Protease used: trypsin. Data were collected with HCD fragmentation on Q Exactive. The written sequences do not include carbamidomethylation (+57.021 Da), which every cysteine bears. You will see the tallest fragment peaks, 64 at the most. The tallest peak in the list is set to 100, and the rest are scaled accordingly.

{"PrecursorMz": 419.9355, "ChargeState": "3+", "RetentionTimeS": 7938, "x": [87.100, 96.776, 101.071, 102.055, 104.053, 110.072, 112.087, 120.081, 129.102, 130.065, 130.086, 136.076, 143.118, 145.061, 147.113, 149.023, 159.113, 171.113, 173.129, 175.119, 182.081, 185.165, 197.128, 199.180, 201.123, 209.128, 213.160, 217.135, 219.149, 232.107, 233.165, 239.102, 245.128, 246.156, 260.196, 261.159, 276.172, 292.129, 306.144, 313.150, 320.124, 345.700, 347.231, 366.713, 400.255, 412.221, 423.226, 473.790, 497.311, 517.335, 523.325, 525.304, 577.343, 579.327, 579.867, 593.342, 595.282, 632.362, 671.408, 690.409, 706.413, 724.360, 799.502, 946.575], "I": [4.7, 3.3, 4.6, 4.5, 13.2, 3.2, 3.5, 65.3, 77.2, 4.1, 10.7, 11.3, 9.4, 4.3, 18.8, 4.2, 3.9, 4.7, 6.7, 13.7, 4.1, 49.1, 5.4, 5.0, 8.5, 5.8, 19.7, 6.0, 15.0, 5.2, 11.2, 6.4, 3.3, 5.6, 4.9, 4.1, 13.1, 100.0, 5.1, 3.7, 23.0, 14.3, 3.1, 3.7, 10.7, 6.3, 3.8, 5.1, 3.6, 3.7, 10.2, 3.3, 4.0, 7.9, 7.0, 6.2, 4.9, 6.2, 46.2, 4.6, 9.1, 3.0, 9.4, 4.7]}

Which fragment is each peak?
147.113	y1
260.196	y2
671.408	y6
799.502	y7
400.255	y7^2+
946.575	y8
473.790	y8^2+
523.325	y9^2+
579.867	y10^2+
213.160	b2
129.102	y1-18
130.086	y1-17
185.165	a2
313.150	internal-PSQ
412.221	internal-PSQV
525.304	internal-PSQVL
101.071	imm. Q
120.081	imm. F

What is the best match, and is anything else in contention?
1. VLVFKPSQVLK, 99%

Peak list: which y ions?
y1, y2, y6, y7, y8, y9 and y10.

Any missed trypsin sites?
No missed sites.

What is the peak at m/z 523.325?
Peak m/z 523.325 -> y9^2+: the last 9 residues (VFKPSQVLK), charge 2+.